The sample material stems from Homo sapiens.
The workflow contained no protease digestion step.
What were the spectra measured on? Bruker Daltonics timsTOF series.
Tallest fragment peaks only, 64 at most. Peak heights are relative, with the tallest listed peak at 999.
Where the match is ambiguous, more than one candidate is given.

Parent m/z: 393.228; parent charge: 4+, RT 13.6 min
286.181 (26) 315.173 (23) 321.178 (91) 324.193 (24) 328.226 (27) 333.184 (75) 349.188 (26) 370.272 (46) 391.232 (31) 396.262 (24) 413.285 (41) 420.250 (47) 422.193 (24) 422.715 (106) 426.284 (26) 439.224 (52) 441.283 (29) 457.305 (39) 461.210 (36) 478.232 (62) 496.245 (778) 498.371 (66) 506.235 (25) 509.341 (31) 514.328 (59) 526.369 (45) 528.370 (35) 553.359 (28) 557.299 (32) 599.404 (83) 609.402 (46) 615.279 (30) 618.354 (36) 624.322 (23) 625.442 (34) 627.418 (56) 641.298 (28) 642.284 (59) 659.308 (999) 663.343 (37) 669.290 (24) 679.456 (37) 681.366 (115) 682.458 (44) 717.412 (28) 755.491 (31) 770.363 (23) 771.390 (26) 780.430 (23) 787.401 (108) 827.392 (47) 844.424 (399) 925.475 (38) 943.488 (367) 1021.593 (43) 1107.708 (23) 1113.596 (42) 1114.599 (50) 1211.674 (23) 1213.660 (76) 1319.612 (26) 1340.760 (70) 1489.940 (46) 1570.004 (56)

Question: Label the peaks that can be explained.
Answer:
y5: 659.308
y4: 496.245
y7: 844.424
y8: 943.488
y6: 787.401
y7++: 422.715
y12: 1340.760
y4-H2O: 478.232
y5-NH3: 642.284
b5: 514.328
b6: 627.418
y3: 439.224
y10 M+1: 1114.599
y7-NH3: 827.392
b6-H2O: 609.402
y10: 1113.596
int. KKVG: 413.285
b4: 457.305
y8-H2O: 925.475
y10++: 557.299
y5-H2O: 641.298
int. GKY: 349.188
y3-NH3: 422.193
y6-NH3: 770.363
y8+++: 315.173

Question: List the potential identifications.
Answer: TKKVGIVGKYGTRY - 0.99

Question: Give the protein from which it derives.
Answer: Large ribosomal subunit protein eL43 (RPL37A, P61513), residues 5 to 18.

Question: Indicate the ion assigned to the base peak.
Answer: The peak at m/z 659.308 is the ion y5, which here means the last 5 residues (YGTRY), charge 1+.